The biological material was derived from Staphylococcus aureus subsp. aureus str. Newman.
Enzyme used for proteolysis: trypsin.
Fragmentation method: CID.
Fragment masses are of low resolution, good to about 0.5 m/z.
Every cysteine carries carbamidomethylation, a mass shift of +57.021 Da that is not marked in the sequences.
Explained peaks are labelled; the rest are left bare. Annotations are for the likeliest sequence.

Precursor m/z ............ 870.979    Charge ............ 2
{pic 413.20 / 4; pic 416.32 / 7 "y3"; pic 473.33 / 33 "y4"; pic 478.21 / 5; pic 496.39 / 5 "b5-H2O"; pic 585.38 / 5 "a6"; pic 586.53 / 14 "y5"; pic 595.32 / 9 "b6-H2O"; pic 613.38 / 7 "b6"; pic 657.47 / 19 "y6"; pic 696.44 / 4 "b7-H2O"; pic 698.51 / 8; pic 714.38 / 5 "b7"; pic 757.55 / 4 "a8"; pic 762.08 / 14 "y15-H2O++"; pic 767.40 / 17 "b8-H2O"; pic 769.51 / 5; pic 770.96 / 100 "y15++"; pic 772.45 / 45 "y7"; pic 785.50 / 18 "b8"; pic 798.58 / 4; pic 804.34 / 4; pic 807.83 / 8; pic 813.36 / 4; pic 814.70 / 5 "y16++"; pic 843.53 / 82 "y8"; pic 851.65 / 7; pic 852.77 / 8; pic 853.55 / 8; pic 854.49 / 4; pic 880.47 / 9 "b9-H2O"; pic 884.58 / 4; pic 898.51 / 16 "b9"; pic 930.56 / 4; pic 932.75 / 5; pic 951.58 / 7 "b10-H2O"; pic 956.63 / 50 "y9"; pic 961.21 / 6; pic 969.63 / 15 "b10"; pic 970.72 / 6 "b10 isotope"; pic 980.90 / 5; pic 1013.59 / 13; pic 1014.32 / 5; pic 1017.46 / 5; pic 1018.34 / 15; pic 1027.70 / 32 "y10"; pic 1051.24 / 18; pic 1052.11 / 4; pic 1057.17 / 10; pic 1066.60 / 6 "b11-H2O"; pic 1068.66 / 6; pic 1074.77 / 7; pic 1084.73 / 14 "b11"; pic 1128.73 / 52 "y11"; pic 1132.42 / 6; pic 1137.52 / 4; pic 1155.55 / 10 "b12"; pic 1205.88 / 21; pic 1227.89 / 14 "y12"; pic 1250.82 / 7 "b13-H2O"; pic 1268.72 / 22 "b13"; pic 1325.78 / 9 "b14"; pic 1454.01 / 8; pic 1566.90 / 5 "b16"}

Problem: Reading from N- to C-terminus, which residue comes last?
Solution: Arginine (R)

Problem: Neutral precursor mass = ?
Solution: With 1.00728 as the proton mass, (m/z − 1.00728) × 2 = 1739.943 Da.

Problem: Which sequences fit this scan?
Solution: LSPSEVTAIADALGQLR
Chance of being right: 99%

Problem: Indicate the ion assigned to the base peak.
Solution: The peak at m/z 770.96 is the ion y15++, which here means the last 15 residues (PSEVTAIADALGQLR), charge 2+.

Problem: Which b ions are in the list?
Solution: b6, b7, b8, b9, b10, b11, b12, b13, b14 and b16.